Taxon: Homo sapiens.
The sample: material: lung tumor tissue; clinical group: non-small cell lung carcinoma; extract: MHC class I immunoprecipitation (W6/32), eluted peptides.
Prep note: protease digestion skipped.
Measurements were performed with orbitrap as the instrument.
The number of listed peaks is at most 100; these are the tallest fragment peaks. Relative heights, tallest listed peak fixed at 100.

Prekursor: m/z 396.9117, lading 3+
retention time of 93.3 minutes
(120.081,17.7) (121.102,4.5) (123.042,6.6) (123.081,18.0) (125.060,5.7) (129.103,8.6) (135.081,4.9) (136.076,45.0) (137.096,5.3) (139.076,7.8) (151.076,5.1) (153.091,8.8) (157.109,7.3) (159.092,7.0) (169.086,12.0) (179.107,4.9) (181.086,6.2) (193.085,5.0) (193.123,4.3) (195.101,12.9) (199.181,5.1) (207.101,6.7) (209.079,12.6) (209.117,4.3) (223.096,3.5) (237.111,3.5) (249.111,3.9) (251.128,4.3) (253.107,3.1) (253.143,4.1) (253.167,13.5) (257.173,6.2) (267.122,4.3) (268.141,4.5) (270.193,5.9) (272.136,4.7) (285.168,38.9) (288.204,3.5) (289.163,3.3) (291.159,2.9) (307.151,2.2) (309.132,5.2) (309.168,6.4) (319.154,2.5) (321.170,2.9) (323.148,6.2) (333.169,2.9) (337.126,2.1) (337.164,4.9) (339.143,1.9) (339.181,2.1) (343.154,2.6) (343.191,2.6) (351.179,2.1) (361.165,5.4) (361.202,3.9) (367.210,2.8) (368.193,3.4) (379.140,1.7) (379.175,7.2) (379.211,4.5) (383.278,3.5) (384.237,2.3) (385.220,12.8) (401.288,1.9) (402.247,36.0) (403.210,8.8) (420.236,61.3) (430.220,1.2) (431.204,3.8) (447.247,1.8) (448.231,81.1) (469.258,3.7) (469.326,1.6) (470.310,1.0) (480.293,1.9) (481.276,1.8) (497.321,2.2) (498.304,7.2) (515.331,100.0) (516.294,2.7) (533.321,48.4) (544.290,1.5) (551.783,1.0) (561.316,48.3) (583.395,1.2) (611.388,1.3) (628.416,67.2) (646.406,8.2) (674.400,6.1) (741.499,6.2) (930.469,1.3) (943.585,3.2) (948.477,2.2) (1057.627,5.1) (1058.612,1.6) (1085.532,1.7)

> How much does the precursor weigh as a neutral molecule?
The neutral mass is 1187.713 Da, from (m/z − 1.00728) × 3.

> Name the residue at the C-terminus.
Leucine or isoleucine, symbol L/I.

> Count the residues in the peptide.
A total of 9 residues.

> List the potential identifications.
1) RQYLILRNI [99%]

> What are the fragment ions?
y3 = 402.25, y4 = 515.33, y5 = 628.42, y6 = 741.50, b2 = 285.17, b3 = 448.23, b4 = 561.32, b5 = 674.40, b7 = 943.59, b8 = 1057.63, y3-18 = 384.24, y3-17 = 385.22, y4-18 = 497.32, y4-17 = 498.30, y5-17 = 611.39, b2-17 = 268.14, b3-18 = 430.22, b3-17 = 431.20, b4-17 = 544.29, a2 = 257.17, a3 = 420.24, a4 = 533.32, a5 = 646.41, int(LR) = 270.19, int(ILR) = 383.28, immonium Y = 136.08

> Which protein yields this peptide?
E3 ubiquitin-protein ligase RNF34 (RNF34, Q969K3), residues 124 to 132.

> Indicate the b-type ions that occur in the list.
b2, b3, b4, b5, b7 and b8.

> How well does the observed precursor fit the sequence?
theoretical_mz=396.9119; error=-0.5 ppm.